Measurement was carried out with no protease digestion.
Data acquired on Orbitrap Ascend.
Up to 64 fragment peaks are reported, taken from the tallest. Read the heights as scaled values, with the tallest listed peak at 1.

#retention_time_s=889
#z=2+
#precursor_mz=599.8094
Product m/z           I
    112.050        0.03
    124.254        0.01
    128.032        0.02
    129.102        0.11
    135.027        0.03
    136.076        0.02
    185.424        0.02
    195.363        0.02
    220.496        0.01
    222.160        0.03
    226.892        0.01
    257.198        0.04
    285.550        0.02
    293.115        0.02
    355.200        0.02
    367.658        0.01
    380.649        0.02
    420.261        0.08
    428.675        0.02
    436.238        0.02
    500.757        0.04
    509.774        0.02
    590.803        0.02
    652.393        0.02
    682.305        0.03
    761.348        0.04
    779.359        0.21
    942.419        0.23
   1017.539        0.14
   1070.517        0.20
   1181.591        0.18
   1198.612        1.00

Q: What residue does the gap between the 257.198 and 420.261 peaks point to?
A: The gap comes to 163.063. The residue that fits is tyrosine (Y), residue mass 163.063.

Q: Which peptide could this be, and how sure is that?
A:
1) KKYPKENEY (prob. 99%)

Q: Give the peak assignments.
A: {"136.076": "immonium Y", "257.198": "b2+", "293.115": "y2-H2O+", "355.200": "int PKE", "420.261": "b3+", "436.238": "b7-NH3++", "500.757": "b8-NH3++", "590.803": "precursor-H2O++", "682.305": "y5+", "761.348": "y6-H2O+", "779.359": "y6+", "942.419": "y7+", "1017.539": "b8+", "1070.517": "y8+", "1198.612": "precursor+"}

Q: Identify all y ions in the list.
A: y5, y6, y7 and y8.

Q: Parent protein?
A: Insulin-degrading enzyme (IDE, P14735), residues 119 to 127.